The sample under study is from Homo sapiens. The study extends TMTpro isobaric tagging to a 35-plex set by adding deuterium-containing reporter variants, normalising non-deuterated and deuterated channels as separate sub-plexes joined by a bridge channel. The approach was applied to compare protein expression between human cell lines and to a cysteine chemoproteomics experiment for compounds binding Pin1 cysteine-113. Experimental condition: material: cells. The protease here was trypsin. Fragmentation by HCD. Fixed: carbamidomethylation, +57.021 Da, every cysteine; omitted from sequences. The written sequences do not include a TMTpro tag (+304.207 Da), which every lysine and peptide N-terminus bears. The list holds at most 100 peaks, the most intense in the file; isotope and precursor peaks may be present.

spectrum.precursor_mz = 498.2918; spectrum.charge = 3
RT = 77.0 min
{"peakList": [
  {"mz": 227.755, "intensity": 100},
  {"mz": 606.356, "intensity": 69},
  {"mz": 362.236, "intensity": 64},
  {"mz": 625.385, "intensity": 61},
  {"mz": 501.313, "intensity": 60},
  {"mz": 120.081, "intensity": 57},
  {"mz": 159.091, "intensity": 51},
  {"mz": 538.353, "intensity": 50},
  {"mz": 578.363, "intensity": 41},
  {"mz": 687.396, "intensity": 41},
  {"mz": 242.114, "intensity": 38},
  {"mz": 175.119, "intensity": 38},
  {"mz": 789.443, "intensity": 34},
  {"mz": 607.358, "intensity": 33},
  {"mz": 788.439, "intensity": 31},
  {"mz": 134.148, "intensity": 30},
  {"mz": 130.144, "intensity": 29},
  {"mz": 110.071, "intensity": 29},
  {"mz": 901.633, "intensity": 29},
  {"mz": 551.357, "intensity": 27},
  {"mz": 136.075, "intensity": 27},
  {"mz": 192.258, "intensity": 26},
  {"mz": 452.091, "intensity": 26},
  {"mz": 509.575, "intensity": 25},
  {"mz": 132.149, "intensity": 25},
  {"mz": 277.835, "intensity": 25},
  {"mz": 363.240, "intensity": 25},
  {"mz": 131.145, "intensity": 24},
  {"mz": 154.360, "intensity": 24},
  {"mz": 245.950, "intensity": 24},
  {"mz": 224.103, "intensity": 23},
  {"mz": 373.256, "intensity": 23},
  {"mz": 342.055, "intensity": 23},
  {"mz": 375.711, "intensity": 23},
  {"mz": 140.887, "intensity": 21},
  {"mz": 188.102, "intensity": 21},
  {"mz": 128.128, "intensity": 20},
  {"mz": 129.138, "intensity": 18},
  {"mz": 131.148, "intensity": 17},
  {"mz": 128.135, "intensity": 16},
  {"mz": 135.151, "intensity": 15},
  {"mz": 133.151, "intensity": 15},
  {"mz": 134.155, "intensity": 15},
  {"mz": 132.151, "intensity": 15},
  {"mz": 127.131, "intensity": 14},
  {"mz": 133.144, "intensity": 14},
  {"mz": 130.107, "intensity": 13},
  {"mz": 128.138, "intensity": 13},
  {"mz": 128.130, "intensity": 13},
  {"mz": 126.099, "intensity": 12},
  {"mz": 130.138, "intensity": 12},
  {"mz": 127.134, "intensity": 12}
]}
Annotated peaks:
* 606.356 = b3
* 362.236 = b1
* 501.313 = y4
* 120.081 = imm(F)
* 159.091 = imm(W)
* 578.363 = a3
* 687.396 = y5
* 175.119 = y1
* 607.358 = b3 iso1
* 788.439 = y6
* 134.148 = tag reporter
* 130.144 = tag reporter
* 132.149 = tag reporter
* 363.240 = b1 iso1
* 131.145 = tag reporter
* 373.256 = y3
* 128.128 = tag reporter
* 129.138 = tag reporter
* 131.148 = tag reporter
* 128.135 = tag reporter
* 135.151 = tag reporter
* 133.151 = tag reporter
* 134.155 = tag reporter
* 132.151 = tag reporter
* 127.131 = tag reporter
* 133.144 = tag reporter
* 128.138 = tag reporter
* 128.130 = tag reporter
* 130.138 = tag reporter
* 127.134 = tag reporter
Matches:
#1 GPFVTWQVVR, almost certain
Mods: only the fixed ones
Elemental formula: C65[13C]7H110N16[15N]2O16
Intensity explained: 56%
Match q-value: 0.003
Source protein: General transcription factor 3C polypeptide 1 (GTF3C1, Q12789)
Position in protein: 1289-1298
Observed mass: 1491.854 Da
Order not shown by the fragments: P2-F3